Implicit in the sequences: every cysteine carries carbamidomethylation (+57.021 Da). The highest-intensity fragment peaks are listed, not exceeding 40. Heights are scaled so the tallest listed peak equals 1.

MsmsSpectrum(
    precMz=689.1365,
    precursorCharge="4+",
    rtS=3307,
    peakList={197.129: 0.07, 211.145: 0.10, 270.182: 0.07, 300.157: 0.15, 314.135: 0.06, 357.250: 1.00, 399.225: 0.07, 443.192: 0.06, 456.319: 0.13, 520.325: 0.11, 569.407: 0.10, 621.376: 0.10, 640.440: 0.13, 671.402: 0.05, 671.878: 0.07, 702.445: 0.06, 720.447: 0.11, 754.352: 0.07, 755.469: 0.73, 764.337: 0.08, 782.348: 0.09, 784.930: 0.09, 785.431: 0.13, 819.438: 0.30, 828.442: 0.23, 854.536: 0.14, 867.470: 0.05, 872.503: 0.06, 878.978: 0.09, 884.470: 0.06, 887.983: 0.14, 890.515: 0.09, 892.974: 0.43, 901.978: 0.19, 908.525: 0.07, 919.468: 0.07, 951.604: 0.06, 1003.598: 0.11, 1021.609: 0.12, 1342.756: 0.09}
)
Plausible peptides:
1. VGLLHTVSTLPSHPESFPVN(deam)ALVPIK	0.99
PTMs: deamidation on N20
Molecular formula: C128H205N31O36
Calculated monoisotopic mass: 2752.5164 Da
Error: +0.2 ppm
Matched intensity: 84%
Bond coverage: 16 of 25
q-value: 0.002
From protein: biotin synthase (FUG_LOCUS431632, A0A4E9EF55)
Position in protein: 310-335
Measured neutral mass: 2752.517 Da
Order taken from the database: V1-L3, L4-H5, S8-T9, P11-H13, P14-E15, P24-K26
Assignments: 357.250 (y3); 755.469 (y7); 892.974 (b17-H2O 2+); 819.438 (b16-H2O 2+); 828.442 (b16 2+); 901.978 (b17 2+); 300.157 (internal N(deam)AL); 854.536 (y8); 456.319 (y4); 640.440 (y6); 785.431 (b15 2+ iso1); 1021.609 (b10); 520.325 (b5); 720.447 (b7); 1003.598 (b10-H2O); 211.145 (internal LP); 621.376 (b6); 569.407 (y5); 784.930 (b15 2+); 890.515 (b9-H2O); 1342.756 (b13); 671.878 (b13 2+); 270.182 (b3); 908.525 (b9); 399.225 (internal STLP); 197.129 (internal PV); 314.135 (internal PES)

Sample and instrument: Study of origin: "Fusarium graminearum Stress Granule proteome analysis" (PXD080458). The biological material was derived from Fusarium graminearum. Stress granule-enriched fraction separated by SDS-PAGE; bands excised and trypsin digested; EASY-nLC-1000 with PepMap C18, 90 min gradient; Q Exactive, positive mode, data-dependent top-10 HCD. Sample conditions: extract: stress granule-enriched fraction. Proteolysis was carried out with trypsin. Analysis was carried out on Q Exactive.